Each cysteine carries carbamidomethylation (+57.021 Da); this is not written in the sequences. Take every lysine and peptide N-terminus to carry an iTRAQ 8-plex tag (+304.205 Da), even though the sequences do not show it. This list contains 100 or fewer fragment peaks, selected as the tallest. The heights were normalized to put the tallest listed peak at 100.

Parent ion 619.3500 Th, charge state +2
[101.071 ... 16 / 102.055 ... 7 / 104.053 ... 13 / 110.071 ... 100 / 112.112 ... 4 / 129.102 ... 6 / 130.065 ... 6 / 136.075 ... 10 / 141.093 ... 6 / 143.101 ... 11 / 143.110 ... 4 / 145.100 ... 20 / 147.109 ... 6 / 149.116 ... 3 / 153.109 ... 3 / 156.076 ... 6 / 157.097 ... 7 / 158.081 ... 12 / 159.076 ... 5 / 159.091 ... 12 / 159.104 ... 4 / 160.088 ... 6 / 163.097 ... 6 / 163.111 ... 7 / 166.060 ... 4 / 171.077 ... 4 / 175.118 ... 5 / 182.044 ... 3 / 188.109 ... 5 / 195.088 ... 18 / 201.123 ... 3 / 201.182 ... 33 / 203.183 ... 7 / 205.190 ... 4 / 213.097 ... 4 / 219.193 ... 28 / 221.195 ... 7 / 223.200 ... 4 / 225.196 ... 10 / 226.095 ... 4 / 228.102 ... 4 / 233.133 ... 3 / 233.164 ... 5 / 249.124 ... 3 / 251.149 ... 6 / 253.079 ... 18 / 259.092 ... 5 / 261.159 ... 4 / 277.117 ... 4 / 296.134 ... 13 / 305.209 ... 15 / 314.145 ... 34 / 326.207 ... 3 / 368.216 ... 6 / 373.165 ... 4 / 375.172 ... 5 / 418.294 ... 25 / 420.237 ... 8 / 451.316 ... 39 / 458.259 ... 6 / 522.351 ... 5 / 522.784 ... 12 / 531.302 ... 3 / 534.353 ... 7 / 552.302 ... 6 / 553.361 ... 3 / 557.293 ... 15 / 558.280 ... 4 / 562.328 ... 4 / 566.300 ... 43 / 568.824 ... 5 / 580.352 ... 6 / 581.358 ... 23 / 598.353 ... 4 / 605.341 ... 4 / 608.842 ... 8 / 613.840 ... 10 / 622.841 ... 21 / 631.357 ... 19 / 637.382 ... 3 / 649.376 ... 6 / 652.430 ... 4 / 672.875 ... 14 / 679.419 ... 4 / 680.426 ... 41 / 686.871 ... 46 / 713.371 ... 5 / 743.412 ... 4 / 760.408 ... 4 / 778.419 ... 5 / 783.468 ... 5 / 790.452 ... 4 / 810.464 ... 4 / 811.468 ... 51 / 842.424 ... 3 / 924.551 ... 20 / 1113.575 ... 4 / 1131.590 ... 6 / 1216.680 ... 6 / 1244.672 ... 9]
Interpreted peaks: y1-H2O 102.055, immonium M 104.053, immonium H 110.071, immonium Y 136.075, y2-H2O 159.076, y3-H2O 296.134, y3 314.145, b1 418.294, a2 553.361, b2 581.358, a3 652.430, b3 680.426, a4 783.468, b4 811.468, b5 924.551
Potential peptides:
#1 LYVMIHGT: almost certain
Chemical formula: C50[13C]7H92N13[15N]O14S
Theoretical neutral mass: 1236.6843 Da
Precursor error: +0.9 ppm
Measured neutral mass: 1236.685 Da
Specificity: one end was not made by the enzyme
Stretches of unproven order: H6-T8

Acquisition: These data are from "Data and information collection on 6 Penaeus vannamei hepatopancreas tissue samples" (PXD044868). Material from Penaeus vannamei was analysed. For digestion, trypsin was used. The peptides were measured on Q Exactive HF.